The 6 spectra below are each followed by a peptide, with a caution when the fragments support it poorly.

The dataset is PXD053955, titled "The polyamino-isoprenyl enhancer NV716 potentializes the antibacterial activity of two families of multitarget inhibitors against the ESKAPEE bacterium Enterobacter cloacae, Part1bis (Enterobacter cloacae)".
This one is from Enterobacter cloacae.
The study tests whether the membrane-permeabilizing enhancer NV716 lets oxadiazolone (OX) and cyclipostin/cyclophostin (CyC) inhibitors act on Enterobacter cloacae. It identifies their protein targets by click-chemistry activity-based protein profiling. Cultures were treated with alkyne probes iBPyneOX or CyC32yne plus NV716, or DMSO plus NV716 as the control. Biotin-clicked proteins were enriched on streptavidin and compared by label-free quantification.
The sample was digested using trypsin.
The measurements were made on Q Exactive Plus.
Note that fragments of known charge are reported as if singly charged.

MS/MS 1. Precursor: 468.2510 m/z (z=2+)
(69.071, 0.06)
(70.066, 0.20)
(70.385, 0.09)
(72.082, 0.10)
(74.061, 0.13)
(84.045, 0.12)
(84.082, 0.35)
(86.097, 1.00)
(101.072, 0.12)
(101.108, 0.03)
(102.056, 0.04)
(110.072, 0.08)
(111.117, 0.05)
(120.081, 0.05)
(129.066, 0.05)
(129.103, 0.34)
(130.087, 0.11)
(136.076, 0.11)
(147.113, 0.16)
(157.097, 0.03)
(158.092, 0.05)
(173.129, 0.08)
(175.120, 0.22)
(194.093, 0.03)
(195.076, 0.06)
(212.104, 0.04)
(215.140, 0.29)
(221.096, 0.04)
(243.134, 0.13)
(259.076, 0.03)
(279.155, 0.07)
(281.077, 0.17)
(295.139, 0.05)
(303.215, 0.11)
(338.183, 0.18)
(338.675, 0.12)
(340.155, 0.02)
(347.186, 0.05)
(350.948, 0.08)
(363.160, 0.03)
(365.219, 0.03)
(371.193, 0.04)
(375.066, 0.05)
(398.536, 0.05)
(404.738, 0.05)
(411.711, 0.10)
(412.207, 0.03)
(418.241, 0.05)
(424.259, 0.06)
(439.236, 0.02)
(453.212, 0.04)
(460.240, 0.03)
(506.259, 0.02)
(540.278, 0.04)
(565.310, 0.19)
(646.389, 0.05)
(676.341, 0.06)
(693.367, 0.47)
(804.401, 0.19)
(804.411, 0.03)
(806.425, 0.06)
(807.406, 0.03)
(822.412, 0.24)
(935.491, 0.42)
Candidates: {"IEQFDRK": "95%"}
Precursor mass error: +0.2 ppm
Order not fixed by the main ion series: none
Peak labels:
(69.071, 0.06) <none>
(70.066, 0.20) <none>
(70.385, 0.09) <none>
(72.082, 0.10) <none>
(74.061, 0.13) <none>
(84.045, 0.12) <immonium E-H2O>
(84.082, 0.35) <immonium K-NH3>
(86.097, 1.00) <immonium L/I>
(101.072, 0.12) <immonium Q>
(101.108, 0.03) <immonium K>
(102.056, 0.04) <immonium E>
(110.072, 0.08) <none>
(111.117, 0.05) <none>
(120.081, 0.05) <immonium F>
(129.066, 0.05) <none>
(129.103, 0.34) <y1-H2O>
(130.087, 0.11) <y1-NH3>
(136.076, 0.11) <none>
(147.113, 0.16) <y1>
(157.097, 0.03) <none>
(158.092, 0.05) <none>
(173.129, 0.08) <none>
(175.120, 0.22) <none>
(194.093, 0.03) <none>
(195.076, 0.06) <none>
(212.104, 0.04) <none>
(215.140, 0.29) <a2>
(221.096, 0.04) <none>
(243.134, 0.13) <b2>
(259.076, 0.03) <none>
(279.155, 0.07) <none>
(281.077, 0.17) <none>
(295.139, 0.05) <none>
(303.215, 0.11) <y2>
(338.183, 0.18) <y5-H2O++>
(338.675, 0.12) <y5-NH3++>
(340.155, 0.02) <none>
(347.186, 0.05) <y5++>
(350.948, 0.08) <none>
(363.160, 0.03) <none>
(365.219, 0.03) <none>
(371.193, 0.04) <b3>
(375.066, 0.05) <none>
(398.536, 0.05) <none>
(404.738, 0.05) <none>
(411.711, 0.10) <y6++>
(412.207, 0.03) <y6++ isotope>
(418.241, 0.05) <y3>
(424.259, 0.06) <none>
(439.236, 0.02) <none>
(453.212, 0.04) <none>
(460.240, 0.03) <none>
(506.259, 0.02) <none>
(540.278, 0.04) <none>
(565.310, 0.19) <y4>
(646.389, 0.05) <none>
(676.341, 0.06) <y5-NH3>
(693.367, 0.47) <y5>
(804.401, 0.19) <y6-H2O>
(804.411, 0.03) <none>
(806.425, 0.06) <none>
(807.406, 0.03) <none>
(822.412, 0.24) <y6>
(935.491, 0.42) <precursor>

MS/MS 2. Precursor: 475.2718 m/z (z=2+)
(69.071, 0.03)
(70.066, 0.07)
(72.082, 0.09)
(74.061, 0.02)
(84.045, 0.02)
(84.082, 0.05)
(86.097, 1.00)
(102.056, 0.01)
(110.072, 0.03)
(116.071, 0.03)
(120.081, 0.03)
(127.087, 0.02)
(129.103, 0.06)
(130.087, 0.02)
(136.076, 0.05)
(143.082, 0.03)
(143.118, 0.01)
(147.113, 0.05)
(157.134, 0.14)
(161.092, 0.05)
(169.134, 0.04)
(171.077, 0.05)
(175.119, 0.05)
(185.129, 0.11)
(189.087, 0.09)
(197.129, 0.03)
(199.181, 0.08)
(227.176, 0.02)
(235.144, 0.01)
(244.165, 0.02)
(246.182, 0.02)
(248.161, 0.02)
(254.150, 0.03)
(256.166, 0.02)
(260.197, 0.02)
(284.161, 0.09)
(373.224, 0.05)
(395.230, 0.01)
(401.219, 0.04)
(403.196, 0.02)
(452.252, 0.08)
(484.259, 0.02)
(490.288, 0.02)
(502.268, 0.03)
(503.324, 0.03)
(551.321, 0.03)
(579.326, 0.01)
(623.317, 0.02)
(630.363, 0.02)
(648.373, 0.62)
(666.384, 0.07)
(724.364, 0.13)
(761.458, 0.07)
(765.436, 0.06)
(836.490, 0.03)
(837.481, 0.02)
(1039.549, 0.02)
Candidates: {"STIPVGFTK": "98%"}
Precursor mass error: +1.1 ppm
Order not fixed by the main ion series: S1-T2
Peak labels:
(69.071, 0.03) <none>
(70.066, 0.07) <immonium P>
(72.082, 0.09) <immonium V>
(74.061, 0.02) <immonium T>
(84.045, 0.02) <none>
(84.082, 0.05) <immonium K-NH3>
(86.097, 1.00) <immonium L/I>
(102.056, 0.01) <none>
(110.072, 0.03) <none>
(116.071, 0.03) <none>
(120.081, 0.03) <immonium F>
(127.087, 0.02) <none>
(129.103, 0.06) <y1-H2O>
(130.087, 0.02) <y1-NH3>
(136.076, 0.05) <none>
(143.082, 0.03) <none>
(143.118, 0.01) <none>
(147.113, 0.05) <y1>
(157.134, 0.14) <none>
(161.092, 0.05) <a2>
(169.134, 0.04) <int(PV-CO)>
(171.077, 0.05) <b2-H2O>
(175.119, 0.05) <none>
(185.129, 0.11) <none>
(189.087, 0.09) <b2>
(197.129, 0.03) <int(PV)>
(199.181, 0.08) <none>
(227.176, 0.02) <none>
(235.144, 0.01) <none>
(244.165, 0.02) <none>
(246.182, 0.02) <none>
(248.161, 0.02) <y2>
(254.150, 0.03) <int(PVG)>
(256.166, 0.02) <none>
(260.197, 0.02) <none>
(284.161, 0.09) <b3-H2O>
(373.224, 0.05) <none>
(395.230, 0.01) <y3>
(401.219, 0.04) <int(PVGF)>
(403.196, 0.02) <none>
(452.252, 0.08) <y4>
(484.259, 0.02) <none>
(490.288, 0.02) <none>
(502.268, 0.03) <int(PVGFT)>
(503.324, 0.03) <none>
(551.321, 0.03) <y5>
(579.326, 0.01) <none>
(623.317, 0.02) <none>
(630.363, 0.02) <y6-H2O>
(648.373, 0.62) <y6>
(666.384, 0.07) <none>
(724.364, 0.13) <none>
(761.458, 0.07) <y7>
(765.436, 0.06) <none>
(836.490, 0.03) <none>
(837.481, 0.02) <none>
(1039.549, 0.02) <none>

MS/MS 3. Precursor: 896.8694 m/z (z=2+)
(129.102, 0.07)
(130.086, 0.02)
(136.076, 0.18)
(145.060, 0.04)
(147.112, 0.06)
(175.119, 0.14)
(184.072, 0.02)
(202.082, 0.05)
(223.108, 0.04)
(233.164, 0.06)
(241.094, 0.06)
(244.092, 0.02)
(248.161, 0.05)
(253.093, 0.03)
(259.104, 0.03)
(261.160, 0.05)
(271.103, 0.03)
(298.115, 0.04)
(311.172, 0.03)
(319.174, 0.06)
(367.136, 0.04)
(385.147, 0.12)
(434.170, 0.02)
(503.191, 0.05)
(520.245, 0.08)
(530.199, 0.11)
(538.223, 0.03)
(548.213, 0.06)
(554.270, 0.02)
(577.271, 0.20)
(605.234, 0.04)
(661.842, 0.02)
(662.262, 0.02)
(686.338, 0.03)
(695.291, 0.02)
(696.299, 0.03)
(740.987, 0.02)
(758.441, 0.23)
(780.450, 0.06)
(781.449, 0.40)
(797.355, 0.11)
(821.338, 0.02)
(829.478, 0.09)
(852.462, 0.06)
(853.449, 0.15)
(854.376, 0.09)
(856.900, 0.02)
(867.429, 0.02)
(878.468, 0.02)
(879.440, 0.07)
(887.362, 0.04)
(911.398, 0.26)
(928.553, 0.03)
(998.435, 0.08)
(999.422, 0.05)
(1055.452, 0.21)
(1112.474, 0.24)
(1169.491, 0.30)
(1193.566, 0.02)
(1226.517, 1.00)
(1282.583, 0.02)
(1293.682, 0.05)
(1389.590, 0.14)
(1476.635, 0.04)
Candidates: no peptide assigned

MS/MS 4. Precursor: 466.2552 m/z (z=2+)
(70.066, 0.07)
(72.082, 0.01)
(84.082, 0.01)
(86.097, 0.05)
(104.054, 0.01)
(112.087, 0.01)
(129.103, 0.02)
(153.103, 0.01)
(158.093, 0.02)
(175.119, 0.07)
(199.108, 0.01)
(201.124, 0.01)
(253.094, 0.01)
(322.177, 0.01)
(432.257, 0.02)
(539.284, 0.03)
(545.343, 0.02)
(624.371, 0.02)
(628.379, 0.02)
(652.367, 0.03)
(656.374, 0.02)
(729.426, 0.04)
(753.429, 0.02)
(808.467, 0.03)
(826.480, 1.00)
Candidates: unassigned

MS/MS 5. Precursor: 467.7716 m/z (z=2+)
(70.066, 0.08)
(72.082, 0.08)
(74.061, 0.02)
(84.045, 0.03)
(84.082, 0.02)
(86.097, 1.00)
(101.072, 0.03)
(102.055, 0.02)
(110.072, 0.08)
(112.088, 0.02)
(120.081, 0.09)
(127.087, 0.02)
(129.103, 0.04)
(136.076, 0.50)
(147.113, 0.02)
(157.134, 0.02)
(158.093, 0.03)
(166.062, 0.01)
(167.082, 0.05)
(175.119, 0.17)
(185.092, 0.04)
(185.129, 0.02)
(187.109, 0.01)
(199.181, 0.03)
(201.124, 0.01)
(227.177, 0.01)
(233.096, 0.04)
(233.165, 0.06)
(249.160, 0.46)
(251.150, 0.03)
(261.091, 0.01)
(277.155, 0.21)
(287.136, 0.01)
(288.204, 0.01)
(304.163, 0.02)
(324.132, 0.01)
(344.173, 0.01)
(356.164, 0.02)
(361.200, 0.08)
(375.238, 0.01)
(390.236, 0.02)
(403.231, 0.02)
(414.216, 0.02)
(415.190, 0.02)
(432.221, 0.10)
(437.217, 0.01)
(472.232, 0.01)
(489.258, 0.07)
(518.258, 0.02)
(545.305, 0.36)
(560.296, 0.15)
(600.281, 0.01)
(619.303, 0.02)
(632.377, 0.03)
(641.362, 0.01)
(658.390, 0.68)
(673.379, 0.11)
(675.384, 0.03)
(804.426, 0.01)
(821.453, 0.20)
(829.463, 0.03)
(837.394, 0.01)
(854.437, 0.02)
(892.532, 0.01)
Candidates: {"LYILQER": "95%"}
Precursor mass error: +0.3 ppm
Order not fixed by the main ion series: none
Peak labels:
(70.066, 0.08) <none>
(72.082, 0.08) <none>
(74.061, 0.02) <none>
(84.045, 0.03) <immonium E-H2O>
(84.082, 0.02) <none>
(86.097, 1.00) <immonium L/I>
(101.072, 0.03) <immonium Q>
(102.055, 0.02) <immonium E>
(110.072, 0.08) <none>
(112.088, 0.02) <immonium R-NH3>
(120.081, 0.09) <none>
(127.087, 0.02) <none>
(129.103, 0.04) <none>
(136.076, 0.50) <immonium Y>
(147.113, 0.02) <none>
(157.134, 0.02) <none>
(158.093, 0.03) <y1-NH3>
(166.062, 0.01) <none>
(167.082, 0.05) <none>
(175.119, 0.17) <y1>
(185.092, 0.04) <none>
(185.129, 0.02) <none>
(187.109, 0.01) <none>
(199.181, 0.03) <int(IL-CO)>
(201.124, 0.01) <none>
(227.177, 0.01) <int(IL)>
(233.096, 0.04) <none>
(233.165, 0.06) <none>
(249.160, 0.46) <a2>
(251.150, 0.03) <none>
(261.091, 0.01) <none>
(277.155, 0.21) <b2>
(287.136, 0.01) <y2-NH3>
(288.204, 0.01) <none>
(304.163, 0.02) <y2>
(324.132, 0.01) <none>
(344.173, 0.01) <none>
(356.164, 0.02) <none>
(361.200, 0.08) <none>
(375.238, 0.01) <none>
(390.236, 0.02) <b3>
(403.231, 0.02) <none>
(414.216, 0.02) <y3-H2O>
(415.190, 0.02) <none>
(432.221, 0.10) <y3>
(437.217, 0.01) <none>
(472.232, 0.01) <none>
(489.258, 0.07) <none>
(518.258, 0.02) <none>
(545.305, 0.36) <y4>
(560.296, 0.15) <none>
(600.281, 0.01) <none>
(619.303, 0.02) <none>
(632.377, 0.03) <none>
(641.362, 0.01) <y5-NH3>
(658.390, 0.68) <y5>
(673.379, 0.11) <none>
(675.384, 0.03) <none>
(804.426, 0.01) <y6-NH3>
(821.453, 0.20) <y6>
(829.463, 0.03) <none>
(837.394, 0.01) <none>
(854.437, 0.02) <none>
(892.532, 0.01) <none>

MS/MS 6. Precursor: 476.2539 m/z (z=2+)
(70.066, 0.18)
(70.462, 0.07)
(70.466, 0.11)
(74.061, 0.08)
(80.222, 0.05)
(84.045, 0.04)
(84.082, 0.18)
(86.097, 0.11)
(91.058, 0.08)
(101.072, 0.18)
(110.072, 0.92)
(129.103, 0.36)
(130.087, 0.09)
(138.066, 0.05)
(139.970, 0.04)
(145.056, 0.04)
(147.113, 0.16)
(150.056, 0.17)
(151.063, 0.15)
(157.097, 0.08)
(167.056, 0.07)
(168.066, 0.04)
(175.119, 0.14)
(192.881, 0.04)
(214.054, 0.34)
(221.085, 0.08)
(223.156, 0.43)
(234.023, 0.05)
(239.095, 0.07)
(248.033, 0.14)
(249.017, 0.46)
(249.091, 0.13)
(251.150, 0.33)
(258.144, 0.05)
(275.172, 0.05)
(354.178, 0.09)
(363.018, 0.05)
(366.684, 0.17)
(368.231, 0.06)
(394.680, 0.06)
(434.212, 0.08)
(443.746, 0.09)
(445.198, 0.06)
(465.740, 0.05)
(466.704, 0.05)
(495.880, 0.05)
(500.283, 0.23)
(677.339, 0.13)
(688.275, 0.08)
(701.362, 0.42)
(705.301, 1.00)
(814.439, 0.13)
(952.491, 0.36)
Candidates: {"HLNSPGAQK": "90%"}
Precursor mass error: -0.1 ppm
Order not fixed by the main ion series: N3-S4, P5-A7
Peak labels:
(70.066, 0.18) <immonium P>
(70.462, 0.07) <none>
(70.466, 0.11) <none>
(74.061, 0.08) <none>
(80.222, 0.05) <none>
(84.045, 0.04) <immonium Q-NH3>
(84.082, 0.18) <immonium K-NH3>
(86.097, 0.11) <immonium L/I>
(91.058, 0.08) <none>
(101.072, 0.18) <immonium Q>
(110.072, 0.92) <immonium H>
(129.103, 0.36) <y1-H2O>
(130.087, 0.09) <y1-NH3>
(138.066, 0.05) <none>
(139.970, 0.04) <none>
(145.056, 0.04) <none>
(147.113, 0.16) <y1>
(150.056, 0.17) <none>
(151.063, 0.15) <none>
(157.097, 0.08) <none>
(167.056, 0.07) <none>
(168.066, 0.04) <none>
(175.119, 0.14) <none>
(192.881, 0.04) <none>
(214.054, 0.34) <none>
(221.085, 0.08) <none>
(223.156, 0.43) <a2>
(234.023, 0.05) <none>
(239.095, 0.07) <none>
(248.033, 0.14) <none>
(249.017, 0.46) <none>
(249.091, 0.13) <none>
(251.150, 0.33) <b2>
(258.144, 0.05) <y2-NH3>
(275.172, 0.05) <y2>
(354.178, 0.09) <int(PGAQ)>
(363.018, 0.05) <none>
(366.684, 0.17) <none>
(368.231, 0.06) <none>
(394.680, 0.06) <b8-NH3++>
(434.212, 0.08) <b4-H2O>
(443.746, 0.09) <none>
(445.198, 0.06) <none>
(465.740, 0.05) <none>
(466.704, 0.05) <none>
(495.880, 0.05) <none>
(500.283, 0.23) <y5>
(677.339, 0.13) <b7>
(688.275, 0.08) <none>
(701.362, 0.42) <y7>
(705.301, 1.00) <none>
(814.439, 0.13) <y8>
(952.491, 0.36) <none>